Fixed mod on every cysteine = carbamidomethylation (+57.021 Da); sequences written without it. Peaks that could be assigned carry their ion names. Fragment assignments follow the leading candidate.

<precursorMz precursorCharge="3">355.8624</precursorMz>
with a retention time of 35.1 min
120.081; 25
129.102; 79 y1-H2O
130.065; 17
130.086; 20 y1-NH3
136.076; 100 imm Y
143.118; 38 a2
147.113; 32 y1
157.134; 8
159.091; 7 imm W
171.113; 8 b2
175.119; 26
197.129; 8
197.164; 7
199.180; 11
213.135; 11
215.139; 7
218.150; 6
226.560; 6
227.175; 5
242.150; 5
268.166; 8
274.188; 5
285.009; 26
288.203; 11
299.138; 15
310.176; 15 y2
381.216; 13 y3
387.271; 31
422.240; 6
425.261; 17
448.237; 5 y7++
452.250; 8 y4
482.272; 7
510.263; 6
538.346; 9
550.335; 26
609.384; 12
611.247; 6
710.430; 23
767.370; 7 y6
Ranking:
- GLKWEAAYK | high
Modifications: none
Chemical formula: C51H76N12O13
Error: -0.1 ppm
Bonds covered: 6 of 8
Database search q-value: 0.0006
Termini: one end was not made by the enzyme

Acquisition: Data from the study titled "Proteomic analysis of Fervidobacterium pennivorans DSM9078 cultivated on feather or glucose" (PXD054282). Sample species: Fervidobacterium pennivorans DSM 9078. Experimental condition: strain: DSM 9078; genome: CP003260. Cleavage enzyme: trypsin. The instrument was Orbitrap Exploris 480.